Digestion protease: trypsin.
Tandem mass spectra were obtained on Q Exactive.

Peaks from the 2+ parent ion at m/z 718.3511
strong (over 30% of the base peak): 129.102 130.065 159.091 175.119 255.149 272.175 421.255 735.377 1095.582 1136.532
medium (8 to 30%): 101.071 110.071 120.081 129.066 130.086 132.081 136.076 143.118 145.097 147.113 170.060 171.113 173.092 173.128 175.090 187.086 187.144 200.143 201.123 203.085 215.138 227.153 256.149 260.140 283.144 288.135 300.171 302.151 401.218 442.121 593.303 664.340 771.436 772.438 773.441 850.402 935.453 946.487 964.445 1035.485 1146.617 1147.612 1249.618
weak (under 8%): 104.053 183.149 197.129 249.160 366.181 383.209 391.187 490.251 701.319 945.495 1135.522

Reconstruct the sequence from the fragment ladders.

A neutral mass of 1434.688 Da follows from the precursor at m/z 718.3511 with charge 2+.

The y series goes from the C-terminus, and its starting value is water plus a proton (19.018):
y1 175.119: +156.101 = R
y3 421.255: +246.136 = maybe F + V; order not shown
y5 593.303: +172.048 = maybe D + G; order not shown
y6 664.340: +71.037 = A
y7 735.377: +71.037 = A
y8 850.402: +115.025 = D
y9 964.445: +114.043 = N
y10 1035.485: +71.040 = A
y11 1136.532: +101.047 = T
y12 1249.618: +113.086 = L/I
From the final y ion to the whole peptide (MH+): 186.08 = W

b series (read from the N-terminus; start 1.007, a proton):
b2 300.171: +299.164 = maybe L/I + W; order not shown
b3 401.218: +101.047 = T
b? 701.319: +300.101 = residues left unassigned

These steps get as far as WLTANDAA<gap 172.048><gap 246.136>R, leaving the gaps open. L stands for leucine or isoleucine, which have the same mass.

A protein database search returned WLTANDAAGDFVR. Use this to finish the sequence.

172.048 Da is GD, whose residues add up to 172.048.
246.136 Da is FV, whose residues add up to 246.137.
Peptide mass: 1434.689 Da (calculated).

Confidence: 0.99
Matched peaks:
175.12: y1
421.26: y3
593.30: y5
664.34: y6
735.38: y7
850.40: y8
964.45: y9
1035.49: y10
1136.53: y11
1249.62: y12
300.17: b2
401.22: b3
701.32: b6
383.21: b3-H2O
272.18: a2
101.07: internal AG-CO
129.07: internal AG
145.10: internal TA-CO
173.09: internal TA
187.14: internal LT-CO
197.13: internal LT-H2O
215.14: internal LT
120.08: immonium F
159.09: immonium W
Likely also present: MAVAESGMGIVEDK [z=2] - y1 147.11, b2 203.09, b3 302.15, y4 490.25, y9 935.45, y11 1135.52